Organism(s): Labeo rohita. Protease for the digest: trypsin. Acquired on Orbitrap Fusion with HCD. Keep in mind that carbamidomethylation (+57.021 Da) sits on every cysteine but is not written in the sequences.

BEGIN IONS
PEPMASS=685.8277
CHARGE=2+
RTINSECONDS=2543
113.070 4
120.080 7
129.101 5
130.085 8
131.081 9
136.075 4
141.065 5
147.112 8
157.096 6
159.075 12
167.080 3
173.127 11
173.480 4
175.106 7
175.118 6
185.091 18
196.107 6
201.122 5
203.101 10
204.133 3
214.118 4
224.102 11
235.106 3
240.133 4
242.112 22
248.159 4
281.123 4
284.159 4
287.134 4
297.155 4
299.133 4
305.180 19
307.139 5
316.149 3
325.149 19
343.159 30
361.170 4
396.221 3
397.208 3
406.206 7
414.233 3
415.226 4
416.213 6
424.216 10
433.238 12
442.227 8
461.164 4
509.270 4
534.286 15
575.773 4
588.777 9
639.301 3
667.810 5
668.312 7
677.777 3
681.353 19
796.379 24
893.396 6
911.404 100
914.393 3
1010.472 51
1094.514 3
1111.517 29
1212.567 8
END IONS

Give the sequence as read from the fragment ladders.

A neutral mass of 1369.641 Da follows from the precursor at m/z 685.8277 with charge 2+.

y ladder, read from the C-terminal end, beginning with water plus a proton (19.018):
y1 147.112: +128.094 = K
y2 248.159: +101.047 = T
y3 305.180: +57.021 = G
y4 433.238: +128.058 = Q
y5 534.286: +101.048 = T
y6 681.353: +147.067 = F
y7 796.379: +115.026 = D
y8 911.404: +115.025 = D
y9 1010.472: +99.068 = V
y10 1111.517: +101.045 = T
y11 1212.567: +101.050 = T
The whole peptide (MH+) lies 158.08 above the last y ion, matching a gap, perhaps A + S, or G + T

With a proton (1.007) as the starting point, the b ladder from the N-terminus reads:
b2 159.075: +158.068 = a gap, perhaps A + S, or G + T
b4 361.170: +202.095 = a gap, perhaps A + M, or T + T

That gives <gap 158.068>TTVDDFTQGTK; these steps do not settle the rest.

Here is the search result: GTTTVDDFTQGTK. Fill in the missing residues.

Gap 158.068 -> GT (158.069)
The peptide's calculated mass is 1369.636 Da.

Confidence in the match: confident
Identified fragments: F immonium = 120.080; y1-H2O = 129.101; y1-NH3 = 130.085; a2 = 131.081; b2-H2O = 141.065; y1 = 147.112; b2 = 159.075; TV-CO internal = 173.127; TT-CO internal = 175.106; TT-H2O internal = 185.091; TV internal = 201.122; TT internal = 203.101; b3-H2O = 242.112; y2 = 248.159; TQG internal = 287.134; y3 = 305.180; TVD internal = 316.149; b4-H2O = 343.159; b4 = 361.170; y4-H2O = 415.226; y4-NH3 = 416.213; y4 = 433.238; b5-H2O = 442.227; y5 = 534.286; y6 = 681.353; y7 = 796.379; y8-H2O = 893.396; y8 = 911.404; y9 = 1010.472; y10 = 1111.517; y11 = 1212.567